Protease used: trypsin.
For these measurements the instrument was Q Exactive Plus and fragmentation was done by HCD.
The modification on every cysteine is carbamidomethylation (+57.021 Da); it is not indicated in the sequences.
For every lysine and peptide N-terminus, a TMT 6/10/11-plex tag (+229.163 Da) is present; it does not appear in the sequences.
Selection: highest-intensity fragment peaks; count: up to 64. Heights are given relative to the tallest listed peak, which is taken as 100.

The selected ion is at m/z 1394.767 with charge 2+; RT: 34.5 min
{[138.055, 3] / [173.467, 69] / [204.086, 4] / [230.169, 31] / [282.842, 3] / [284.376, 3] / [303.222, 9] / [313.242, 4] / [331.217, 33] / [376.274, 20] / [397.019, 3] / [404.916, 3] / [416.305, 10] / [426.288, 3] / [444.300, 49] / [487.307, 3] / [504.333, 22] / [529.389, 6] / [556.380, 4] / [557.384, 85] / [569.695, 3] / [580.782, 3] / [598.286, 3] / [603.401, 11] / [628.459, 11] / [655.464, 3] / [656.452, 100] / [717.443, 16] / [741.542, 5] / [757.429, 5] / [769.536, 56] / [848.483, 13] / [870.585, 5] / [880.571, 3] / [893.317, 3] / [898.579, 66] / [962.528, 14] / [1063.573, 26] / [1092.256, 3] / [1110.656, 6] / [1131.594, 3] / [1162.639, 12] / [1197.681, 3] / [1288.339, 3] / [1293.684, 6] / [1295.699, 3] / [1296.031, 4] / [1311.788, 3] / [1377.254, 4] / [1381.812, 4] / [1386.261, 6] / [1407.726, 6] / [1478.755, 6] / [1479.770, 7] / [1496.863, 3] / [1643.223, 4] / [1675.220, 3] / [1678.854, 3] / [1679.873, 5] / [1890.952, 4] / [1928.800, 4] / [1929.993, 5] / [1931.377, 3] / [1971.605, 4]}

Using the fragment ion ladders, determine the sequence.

The precursor, m/z 1394.767 with charge state 2+, has neutral mass 2787.519 Da.

y ladder (C-terminus first), start = water + proton (19.018):
y1 376.274: +357.256 = K(+229.16)
y2 504.333: +128.059 = Q
y3 603.401: +99.068 = V
y4 717.443: +114.042 = N
y5 848.483: +131.040 = M
y6 962.528: +114.045 = N
y7 1063.573: +101.045 = T
y8 1162.639: +99.066 = V
y9 1293.684: +131.045 = M
y10 1407.726: +114.042 = N
y11 1478.755: +71.029 = A
y? 1890.952: +412.197 = a stretch that the mass alone does not identify
From the last y ion to the whole peptide (MH+): 897.57 = a stretch that the mass alone does not identify

b series, N-terminal residue first, counted from a proton (1.007):
b1 331.217: +330.210 = T with the terminal +229.16
b2 444.300: +113.083 = L/I
b3 557.384: +113.084 = L/I
b4 656.452: +99.068 = V
b5 769.536: +113.084 = L/I
b6 898.579: +129.043 = E
b8 1110.656: +212.077 = a gap (could be D + P, in either order)
b9 1197.681: +87.025 = S
b11 1381.812: +184.131 = a gap (could be A + L/I, in either order)

Between the cleavages of b 1197.681 and y 1478.755, by the precursor mass: 113.10 = L/I

Result: TLLVLE[212.077 Da]SLANMVTNMNVQK, incomplete where a mass is shown. Read L as L or I.

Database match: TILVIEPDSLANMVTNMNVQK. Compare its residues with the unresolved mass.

PD accounts for the 212.077 gap (calc. 212.080).
Its calculated mass is 2787.528 Da, and the precursor gives 2787.519.

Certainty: secure, 99%
Explained peaks: y1 = 376.274 | y2 = 504.333 | y3 = 603.401 | y4 = 717.443 | y5 = 848.483 | y6 = 962.528 | y7 = 1063.573 | y8 = 1162.639 | y9 = 1293.684 | y10 = 1407.726 | y11 = 1478.755 | y15 = 1890.952 | b1 = 331.217 | b2 = 444.300 | b3 = 557.384 | b4 = 656.452 | b5 = 769.536 | b6 = 898.579 | b8 = 1110.656 | b9 = 1197.681 | b11 = 1381.812 | y2-NH3 = 487.307 | b2-H2O = 426.288 | b6-H2O = 880.571 | a1 = 303.222 | a2 = 416.305 | a3 = 529.389 | a4 = 628.459 | a5 = 741.542 | a6 = 870.585 | precursor-NH3^2 = 1386.261 | tag ion = 230.169 | y11 13C = 1479.770